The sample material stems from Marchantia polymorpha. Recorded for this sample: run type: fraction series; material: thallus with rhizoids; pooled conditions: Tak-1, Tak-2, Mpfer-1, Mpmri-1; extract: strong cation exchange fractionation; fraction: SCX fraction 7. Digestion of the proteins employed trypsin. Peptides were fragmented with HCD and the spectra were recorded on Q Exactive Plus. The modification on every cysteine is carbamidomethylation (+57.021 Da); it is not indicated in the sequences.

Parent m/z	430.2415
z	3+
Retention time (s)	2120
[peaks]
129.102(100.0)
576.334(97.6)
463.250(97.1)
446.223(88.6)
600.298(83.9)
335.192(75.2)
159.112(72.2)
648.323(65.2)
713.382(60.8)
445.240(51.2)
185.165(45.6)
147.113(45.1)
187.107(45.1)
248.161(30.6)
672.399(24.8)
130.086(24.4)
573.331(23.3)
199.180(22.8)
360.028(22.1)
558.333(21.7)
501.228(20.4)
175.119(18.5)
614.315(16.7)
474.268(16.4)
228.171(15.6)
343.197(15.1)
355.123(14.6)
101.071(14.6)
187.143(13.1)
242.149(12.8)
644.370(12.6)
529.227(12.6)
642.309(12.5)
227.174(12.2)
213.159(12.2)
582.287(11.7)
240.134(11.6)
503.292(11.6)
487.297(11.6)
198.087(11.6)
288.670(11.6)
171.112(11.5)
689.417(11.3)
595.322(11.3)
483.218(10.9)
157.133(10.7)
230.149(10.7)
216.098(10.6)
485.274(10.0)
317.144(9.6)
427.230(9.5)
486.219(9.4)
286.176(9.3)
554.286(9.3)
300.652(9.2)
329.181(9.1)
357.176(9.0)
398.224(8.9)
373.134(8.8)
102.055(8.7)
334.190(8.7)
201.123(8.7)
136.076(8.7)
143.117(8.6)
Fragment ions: 147.11 -> y1, 248.16 -> y2, 335.19 -> y3, 463.25 -> y4, 576.33 -> y5, 288.67 -> y5 2+, 689.42 -> y6, 595.32 -> y11 2+, 228.17 -> b2, 485.27 -> b5, 600.30 -> b6, 300.65 -> b6 2+, 713.38 -> b7, 129.10 -> y1-H2O, 130.09 -> y1-NH3, 230.15 -> y2-H2O, 445.24 -> y4-H2O, 446.22 -> y4-NH3, 582.29 -> b6-H2O, 198.09 -> internal QS-H2O, 199.18 -> internal LL-CO, 216.10 -> internal QS, 227.17 -> internal LL, 242.15 -> internal LQ, 317.14 -> internal QST, 329.18 -> internal KEA, 357.18 -> internal AGDL, 373.13 -> internal EAGD, 101.07 -> immonium Q, 102.06 -> immonium E
Hits:
1. VKEAGDLLQSTK (almost certain)
Chemical formula: C55H97N15O20
Precursor error: -0.6 ppm
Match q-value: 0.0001
Residues the ladder does not order: E3-G5